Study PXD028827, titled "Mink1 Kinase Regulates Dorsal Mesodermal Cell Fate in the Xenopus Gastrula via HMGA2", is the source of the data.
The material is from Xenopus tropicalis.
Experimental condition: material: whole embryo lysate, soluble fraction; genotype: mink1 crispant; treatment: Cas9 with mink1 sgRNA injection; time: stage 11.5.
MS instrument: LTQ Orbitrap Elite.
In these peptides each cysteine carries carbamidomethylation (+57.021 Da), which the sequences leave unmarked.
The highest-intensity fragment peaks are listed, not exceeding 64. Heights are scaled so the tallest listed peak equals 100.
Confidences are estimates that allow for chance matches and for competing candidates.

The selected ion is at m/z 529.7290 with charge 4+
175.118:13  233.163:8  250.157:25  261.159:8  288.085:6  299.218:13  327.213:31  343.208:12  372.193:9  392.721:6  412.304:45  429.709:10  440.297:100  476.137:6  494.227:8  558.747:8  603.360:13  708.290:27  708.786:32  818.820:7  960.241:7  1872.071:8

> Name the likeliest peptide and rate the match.
RGLLYDS[Phospho]DEEDEDRPAR
ID confidence: 99%

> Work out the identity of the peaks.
[(175.118, "y1+"), (343.208, "y3+"), (250.157, "y4++"), (372.193, "y6++"), (429.709, "y7++"), (494.227, "y8++"), (558.747, "y9++"), (327.213, "b3+"), (440.297, "b4+"), (603.360, "b5+"), (708.290, "y12-H3PO4++"), (299.218, "a3+"), (412.304, "a4+"), (708.786, "y12-H3PO4++ iso1")]

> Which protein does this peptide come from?
DNA replication licensing factor mcm2 (mcm2, Q6DIH3), residues 117 to 133.

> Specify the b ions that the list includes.
b3, b4 and b5.